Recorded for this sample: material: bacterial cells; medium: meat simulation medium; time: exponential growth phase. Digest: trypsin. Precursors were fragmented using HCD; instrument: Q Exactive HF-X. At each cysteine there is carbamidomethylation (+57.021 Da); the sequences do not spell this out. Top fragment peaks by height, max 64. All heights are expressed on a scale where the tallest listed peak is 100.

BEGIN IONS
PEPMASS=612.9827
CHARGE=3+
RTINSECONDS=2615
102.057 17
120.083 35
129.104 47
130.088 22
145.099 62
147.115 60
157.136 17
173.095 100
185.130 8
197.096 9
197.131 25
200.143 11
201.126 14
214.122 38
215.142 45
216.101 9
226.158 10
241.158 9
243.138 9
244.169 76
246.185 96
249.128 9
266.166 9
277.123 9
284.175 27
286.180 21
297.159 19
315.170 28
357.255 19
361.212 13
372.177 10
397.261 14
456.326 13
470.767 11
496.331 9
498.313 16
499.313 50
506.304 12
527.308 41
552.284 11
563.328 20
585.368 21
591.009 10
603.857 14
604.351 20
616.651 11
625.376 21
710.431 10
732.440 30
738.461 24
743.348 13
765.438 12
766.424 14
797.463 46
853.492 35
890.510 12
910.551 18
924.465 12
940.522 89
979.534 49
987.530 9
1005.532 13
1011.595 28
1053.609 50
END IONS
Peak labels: 147.115 y1 +K | 244.169 y2 +P | 357.255 y3 +L | 456.326 y4 +V | 585.368 y5 +E | 732.440 y6 +F | 890.510 y8 +GT | 1005.532 y9 +D | 243.138 b2 +EI | 129.104 y1-H2O | 130.088 y1-NH3 | 226.158 y2-H2O | 987.530 y9-H2O | 743.348 b6-H2O | 372.177 b6-H2O^2 | 102.057 a1 | 215.142 a2 | 120.083 immonium F
Suggested sequence: EINKM(+15.99)EADGTFEVLPK - almost certain, 99%
Modifications: oxidation on M5
Chemical formula: C80H129N19O28S
Precursor error: +15.6 ppm
Intensity explained: 28%
Bond coverage: 9 of 15
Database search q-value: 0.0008
Organism: Carnobacterium divergens
Precursor neutral mass: 1835.926 Da
Further peaks fit a co-eluting peptide: TALSDIEVIHK (2+), giving 173.095 b2 | 284.175 y2 | 286.180 b3 | 397.261 y3 | 496.331 y4 | 625.376 y5 | 738.461 y6 | 853.492 y7 | 940.522 y8 | 1053.609 y9